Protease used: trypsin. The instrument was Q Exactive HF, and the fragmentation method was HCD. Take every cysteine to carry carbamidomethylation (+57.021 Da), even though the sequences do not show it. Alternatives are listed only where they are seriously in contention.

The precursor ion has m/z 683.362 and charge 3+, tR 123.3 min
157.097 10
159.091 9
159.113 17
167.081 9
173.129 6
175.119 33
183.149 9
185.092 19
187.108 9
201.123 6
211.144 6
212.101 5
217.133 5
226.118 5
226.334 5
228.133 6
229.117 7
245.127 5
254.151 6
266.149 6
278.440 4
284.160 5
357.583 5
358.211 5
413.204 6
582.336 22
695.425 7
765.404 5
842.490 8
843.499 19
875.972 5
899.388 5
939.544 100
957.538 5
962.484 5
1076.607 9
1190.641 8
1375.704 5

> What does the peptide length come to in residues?
17 residues.

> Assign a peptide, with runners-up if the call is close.
LPSVEFNANHPFLFFIR
Est. probability: 0.99

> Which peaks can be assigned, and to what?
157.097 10 int. PS-CO
159.091 9 n/a
159.113 17 int. SV-CO
167.081 9 int. PS-H2O
173.129 6 n/a
175.119 33 y1
183.149 9 a2
185.092 19 int. PS
187.108 9 int. SV
201.123 6 int. VE-CO
211.144 6 b2
212.101 5 n/a
217.133 5 int. PF-CO
226.118 5 n/a
226.334 5 n/a
228.133 6 n/a
229.117 7 int. VE
245.127 5 int. PF
254.151 6 n/a
266.149 6 int. PSV-H2O
278.440 4 n/a
284.160 5 int. PSV
357.583 5 n/a
358.211 5 int. PFL
413.204 6 int. PSVE
582.336 22 y4
695.425 7 y5
765.404 5 n/a
842.490 8 y6
843.499 19 n/a
875.972 5 y14^2+
899.388 5 n/a
939.544 100 y7
957.538 5 n/a
962.484 5 n/a
1076.607 9 y8
1190.641 8 y9
1375.704 5 y11

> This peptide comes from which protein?
Serpin B10 (SERPINB10, A0ABI7X796), residues 364 to 380.

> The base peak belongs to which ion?
The signal at m/z 939.544 is annotated y7: the last 7 residues (PFLFFIR), charge 1+.

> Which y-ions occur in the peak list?
y1, y4, y5, y6, y7, y8, y9, y11 and y14.

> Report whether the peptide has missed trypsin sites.
Zero missed sites.